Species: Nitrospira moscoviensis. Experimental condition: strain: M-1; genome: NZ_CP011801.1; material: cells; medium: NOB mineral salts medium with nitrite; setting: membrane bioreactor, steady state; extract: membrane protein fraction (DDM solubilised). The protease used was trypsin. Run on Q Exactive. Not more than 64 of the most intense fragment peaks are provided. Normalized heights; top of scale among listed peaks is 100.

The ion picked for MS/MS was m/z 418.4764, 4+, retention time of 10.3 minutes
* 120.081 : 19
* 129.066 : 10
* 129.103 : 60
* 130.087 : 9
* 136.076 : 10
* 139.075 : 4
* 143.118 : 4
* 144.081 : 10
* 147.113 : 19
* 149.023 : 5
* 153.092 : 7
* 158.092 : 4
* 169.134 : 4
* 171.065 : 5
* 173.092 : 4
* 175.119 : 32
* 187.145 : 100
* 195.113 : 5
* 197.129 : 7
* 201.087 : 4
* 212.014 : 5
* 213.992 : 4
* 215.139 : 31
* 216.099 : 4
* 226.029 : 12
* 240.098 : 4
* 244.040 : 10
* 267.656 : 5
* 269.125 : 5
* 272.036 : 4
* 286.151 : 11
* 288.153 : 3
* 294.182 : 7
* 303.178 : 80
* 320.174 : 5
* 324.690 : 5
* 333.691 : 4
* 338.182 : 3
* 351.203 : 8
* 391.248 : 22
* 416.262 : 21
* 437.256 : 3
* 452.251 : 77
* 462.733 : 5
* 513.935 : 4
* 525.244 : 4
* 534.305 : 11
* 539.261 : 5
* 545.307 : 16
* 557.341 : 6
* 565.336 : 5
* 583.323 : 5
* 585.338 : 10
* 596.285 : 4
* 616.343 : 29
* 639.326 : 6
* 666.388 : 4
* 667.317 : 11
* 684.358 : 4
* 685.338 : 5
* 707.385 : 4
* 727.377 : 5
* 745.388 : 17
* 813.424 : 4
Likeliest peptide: LEQERAAKEAEIQR
Assignment confidence: near certain
PTMs: none
Formula: C69H119N23O25
Theoretical neutral mass: 1669.8747 Da
Precursor mass error: +1.0 ppm
Intensity explained: 30%
Backbone bonds with an ion: 7 of 13
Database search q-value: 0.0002
Measured neutral mass: 1669.876 Da
Residues whose order the peaks leave open: L1-A6, A7-K8
Interpreted peaks: y1-NH3 = 158.092; y1 = 175.119; a2 = 215.139; y2-NH3 = 286.151; y2 = 303.178; y3 = 416.262; y4 = 545.307; y5 = 616.343; b6 = 727.377; y6 = 745.388